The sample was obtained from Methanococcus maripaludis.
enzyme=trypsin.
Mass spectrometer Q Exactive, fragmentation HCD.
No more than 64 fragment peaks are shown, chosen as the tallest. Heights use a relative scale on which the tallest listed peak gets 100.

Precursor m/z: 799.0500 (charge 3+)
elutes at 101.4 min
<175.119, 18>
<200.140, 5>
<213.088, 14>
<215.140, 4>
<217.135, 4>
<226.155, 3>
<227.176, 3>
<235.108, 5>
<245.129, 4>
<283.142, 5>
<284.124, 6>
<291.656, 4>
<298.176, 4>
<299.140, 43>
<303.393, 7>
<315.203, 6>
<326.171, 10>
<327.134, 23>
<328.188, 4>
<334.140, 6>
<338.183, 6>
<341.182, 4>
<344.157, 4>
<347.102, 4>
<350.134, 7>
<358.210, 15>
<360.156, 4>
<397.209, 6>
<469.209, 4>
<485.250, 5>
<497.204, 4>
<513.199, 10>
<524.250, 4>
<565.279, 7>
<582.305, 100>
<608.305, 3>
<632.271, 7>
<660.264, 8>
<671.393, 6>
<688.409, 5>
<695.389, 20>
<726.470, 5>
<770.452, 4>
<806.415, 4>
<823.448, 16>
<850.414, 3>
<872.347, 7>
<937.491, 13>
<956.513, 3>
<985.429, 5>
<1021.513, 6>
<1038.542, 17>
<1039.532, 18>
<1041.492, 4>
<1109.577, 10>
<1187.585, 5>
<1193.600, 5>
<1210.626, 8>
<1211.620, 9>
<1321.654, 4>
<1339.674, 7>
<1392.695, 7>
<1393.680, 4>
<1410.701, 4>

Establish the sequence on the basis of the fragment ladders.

Taking the precursor at m/z 799.0500 with its charge of 3+, we get a neutral mass of 2394.128 Da.

The y ions, taken from the C-terminus, build up from water plus a proton (19.018):
y1 175.119: +156.101 = R
y2 338.183: +163.064 = Y
y3 485.250: +147.067 = F
y4 582.305: +97.055 = P
y5 695.389: +113.084 = L/I
y6 823.448: +128.059 = Q
y7 937.491: +114.043 = N
y8 1038.542: +101.051 = T
y9 1109.577: +71.035 = A
y10 1210.626: +101.049 = T
y11 1339.674: +129.048 = perhaps E
y12 1410.701: +71.027 = A
From the final y ion to the whole peptide (MH+): 984.43 = unidentified residues

b series from the N-terminal end, starting value H+ (1.007):
b2 327.134: +326.127 = perhaps Y + Y
b ion 513.199: +186.065 = possibly W, or A + D, or E + G
b ion 660.264: +147.065 = F
b ion 872.347: +212.083 = possibly D + P
b ion 985.429: +113.082 = L/I

Sequence with mass gaps: <gap 326.127><gap 186.065>F<gap 212.083>LA<gap 129.048>TATNQLPFYR. Leu and Ile weigh the same, so both are written L.

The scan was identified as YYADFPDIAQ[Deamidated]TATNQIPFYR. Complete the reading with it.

YY accounts for the 326.127 gap (calc. 326.127).
AD accounts for the 186.065 gap (calc. 186.064).
PD accounts for the 212.083 gap (calc. 212.080).
Q[Deamidated] accounts for the 129.048 gap (calc. 129.043).
The whole peptide comes to 2394.117 Da, against 2394.128 measured.

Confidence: secure
Explained peaks: 175.12 [y(1)], 213.09 [internal PD], 217.14 [internal FP-CO], 235.11 [internal YA], 245.13 [internal FP], 283.14 [y(4)-NH3++], 291.66 [y(4)++], 299.14 [a(2)], 326.17 [internal PDI], 327.13 [b(2)], 334.14 [internal ADF], 338.18 [y(2)], 344.16 [internal TNQ], 350.13 [internal YAD], 360.16 [internal DFP], 397.21 [internal PDIA], 485.25 [y(3)], 497.20 [internal YADF], 513.20 [b(4)], 565.28 [y(4)-NH3], 582.31 [y(4)], 632.27 [a(5)], 660.26 [b(5)], 695.39 [y(5)], 806.42 [y(6)-NH3], 823.45 [y(6)], 872.35 [b(7)], 937.49 [y(7)], 985.43 [b(8)], 1021.51 [y(8)-NH3], 1038.54 [y(8)], 1109.58 [y(9)], 1193.60 [y(10)-NH3], 1210.63 [y(10)], 1211.62 [y(10) iso1], 1321.65 [y(11)-H2O], 1339.67 [y(11)], 1392.70 [y(12)-H2O], 1393.68 [y(12)-NH3], 1410.70 [y(12)]